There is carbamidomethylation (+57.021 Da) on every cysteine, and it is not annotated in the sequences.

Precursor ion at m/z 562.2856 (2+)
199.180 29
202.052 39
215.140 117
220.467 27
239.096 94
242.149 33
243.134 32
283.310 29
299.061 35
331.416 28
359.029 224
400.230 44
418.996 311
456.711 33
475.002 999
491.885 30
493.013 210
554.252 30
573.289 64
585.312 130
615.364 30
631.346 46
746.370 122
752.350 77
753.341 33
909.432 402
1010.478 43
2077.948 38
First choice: LTYDEVLDR - confident, 99%
Backbone bonds with an ion: 4 of 8; Protein match: Uridylate kinase (pyrH, O82852); Location: 190-198; Species: Pseudomonas aeruginosa; Neutral mass: 1122.557 Da
Ions assigned:
- b2, 215.14
- y5, 631.35
- y6, 746.37
- y7, 909.43
- y8, 1010.48

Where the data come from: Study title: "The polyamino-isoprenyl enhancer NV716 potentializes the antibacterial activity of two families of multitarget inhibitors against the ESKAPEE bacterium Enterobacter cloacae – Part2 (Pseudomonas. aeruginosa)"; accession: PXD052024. Species: Pseudomonas aeruginosa BWHPSA046. Sample details: strain: PAO1; material: total cell lysate; extract: streptavidin enrichment of desthiobiotin-clicked proteins. Protease: trypsin. Recorded on Q Exactive Plus. The software merged each recognised isotope cluster into one peak at charge 1.